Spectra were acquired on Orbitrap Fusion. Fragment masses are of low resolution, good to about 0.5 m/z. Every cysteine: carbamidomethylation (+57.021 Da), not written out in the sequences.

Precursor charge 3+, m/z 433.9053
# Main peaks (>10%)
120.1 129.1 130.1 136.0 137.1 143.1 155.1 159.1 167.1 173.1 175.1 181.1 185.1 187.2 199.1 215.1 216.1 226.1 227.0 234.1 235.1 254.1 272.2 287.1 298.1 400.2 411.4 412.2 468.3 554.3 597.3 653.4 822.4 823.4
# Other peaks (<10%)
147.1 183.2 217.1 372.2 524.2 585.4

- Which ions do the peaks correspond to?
  185.1 (y1); 298.1 (y2); 411.4 (y3); 468.3 (y4); 597.3 (y5); 822.4 (y7); 167.1 (y1-H2O); 227.0 (b2-H2O); 823.4 (y7 isotope)

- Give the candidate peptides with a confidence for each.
  EDPK[+8.0142]PQEGLLR[+10.0083]
Posterior probability: 99%
Close rivals: none in contention

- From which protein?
  Zinc finger protein Eos (IKZF4, Q9H2S9), residues 497 to 507.

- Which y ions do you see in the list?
  y1, y2, y3, y4, y5 and y7.

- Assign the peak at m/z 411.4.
  The m/z 411.4 peak is y3, meaning the last 3 residues (LLR), charge 1+.